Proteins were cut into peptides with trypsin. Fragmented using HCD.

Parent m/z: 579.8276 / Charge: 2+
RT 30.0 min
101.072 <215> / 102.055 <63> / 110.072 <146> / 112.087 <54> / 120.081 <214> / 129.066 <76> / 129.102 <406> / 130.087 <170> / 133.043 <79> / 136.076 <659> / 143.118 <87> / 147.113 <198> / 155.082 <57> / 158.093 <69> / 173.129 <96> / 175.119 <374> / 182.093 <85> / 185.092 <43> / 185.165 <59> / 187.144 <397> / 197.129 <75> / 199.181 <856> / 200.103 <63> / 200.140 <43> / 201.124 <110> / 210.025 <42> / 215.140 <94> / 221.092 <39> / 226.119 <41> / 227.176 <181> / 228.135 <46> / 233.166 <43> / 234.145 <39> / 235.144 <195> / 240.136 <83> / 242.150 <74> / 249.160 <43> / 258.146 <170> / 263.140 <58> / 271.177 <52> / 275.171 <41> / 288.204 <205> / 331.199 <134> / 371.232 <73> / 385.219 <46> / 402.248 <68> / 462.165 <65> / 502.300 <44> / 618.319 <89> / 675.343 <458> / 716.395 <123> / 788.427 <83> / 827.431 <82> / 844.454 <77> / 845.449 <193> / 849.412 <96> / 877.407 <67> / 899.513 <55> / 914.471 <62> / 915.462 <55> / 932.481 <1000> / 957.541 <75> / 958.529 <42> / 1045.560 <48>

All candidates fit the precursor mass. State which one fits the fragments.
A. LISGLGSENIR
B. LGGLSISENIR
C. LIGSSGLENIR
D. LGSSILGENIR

A

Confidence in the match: high
Fragment matches:
175.12	y(1)+
288.20	y(2)+
402.25	y(3)+
618.32	y(5)+
675.34	y(6)+
788.43	y(7)+
845.45	y(8)+
932.48	y(9)+
1045.56	y(10)+
227.18	b(2)+
371.23	b(4)+
158.09	y(1)-NH3+
271.18	y(2)-NH3+
385.22	y(3)-NH3+
827.43	y(8)-H2O+
914.47	y(9)-H2O+
915.46	y(9)-NH3+
199.18	a(2)+
173.13	internal IS-CO
200.14	internal NI-CO
201.12	internal IS
228.14	internal NI
240.14	internal ISG-H2O
258.15	internal ISG
102.06	Imm-E
112.09	Imm-R-NH3